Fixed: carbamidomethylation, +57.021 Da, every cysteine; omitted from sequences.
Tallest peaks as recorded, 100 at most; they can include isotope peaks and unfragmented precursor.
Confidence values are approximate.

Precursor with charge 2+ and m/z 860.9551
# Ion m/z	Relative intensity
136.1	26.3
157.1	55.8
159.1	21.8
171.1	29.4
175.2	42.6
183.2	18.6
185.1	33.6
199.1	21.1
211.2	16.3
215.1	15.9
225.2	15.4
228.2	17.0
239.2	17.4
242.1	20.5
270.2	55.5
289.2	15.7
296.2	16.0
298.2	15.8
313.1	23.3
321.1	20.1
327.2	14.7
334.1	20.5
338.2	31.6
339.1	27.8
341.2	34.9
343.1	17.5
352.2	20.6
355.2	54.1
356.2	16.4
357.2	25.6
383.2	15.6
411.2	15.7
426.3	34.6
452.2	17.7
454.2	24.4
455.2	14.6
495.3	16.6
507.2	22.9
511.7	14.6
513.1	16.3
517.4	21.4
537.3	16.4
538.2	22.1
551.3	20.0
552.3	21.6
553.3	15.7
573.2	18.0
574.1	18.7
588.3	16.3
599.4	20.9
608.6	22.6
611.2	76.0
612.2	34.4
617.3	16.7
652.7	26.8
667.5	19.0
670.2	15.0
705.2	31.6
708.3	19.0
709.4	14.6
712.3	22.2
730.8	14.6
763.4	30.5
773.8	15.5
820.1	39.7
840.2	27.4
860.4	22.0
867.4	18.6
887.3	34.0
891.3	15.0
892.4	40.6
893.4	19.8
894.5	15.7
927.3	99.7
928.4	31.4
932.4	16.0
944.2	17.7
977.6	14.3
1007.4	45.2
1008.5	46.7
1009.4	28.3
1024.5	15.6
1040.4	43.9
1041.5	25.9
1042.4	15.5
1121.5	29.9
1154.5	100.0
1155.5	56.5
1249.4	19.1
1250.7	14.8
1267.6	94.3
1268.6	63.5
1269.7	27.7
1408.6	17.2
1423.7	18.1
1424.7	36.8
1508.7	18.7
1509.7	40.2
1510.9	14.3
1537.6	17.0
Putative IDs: {"AILGVINLSNDSWYR": 0.99}
Molecular formula: C78H121N21O23
Precursor error: +0.7 ppm
Intensity explained: 44%
Backbone bonds with an ion: 11 of 14
Source protein: Dihydropteroate synthase (Tery_0699, Q118E0)
Residues: 39-53
Order taken from the database: A1-I2, N10-D11, S12-W13
Peak labels:
136.1: immonium Y
157.1: a2
159.1: immonium W
175.2: y1
185.1: b2
270.2: a3
298.2: b3
321.1: y2-NH3
327.2: a4
338.2: y2
355.2: b4
356.2: b4 iso1
426.3: a5
454.2: b5
507.2: y3-NH3
611.2: y4
612.2: y4 iso1
708.3: y5-H2O
712.3: y12++
840.2: y6
927.3: y7
928.4: y7 iso1
977.6: b10-H2O
1040.4: y8
1041.5: y8 iso1
1154.5: y9
1155.5: y9 iso1
1267.6: y10
1268.6: y10 iso1
1423.7: y12

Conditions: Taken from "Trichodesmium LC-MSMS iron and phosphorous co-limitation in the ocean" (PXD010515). The sample originates from Trichodesmium erythraeum IMS101. The sample: strain: IMS101. Protease: trypsin. Run on Orbitrap Fusion. Fragment masses are of low resolution, good to about 0.5 m/z.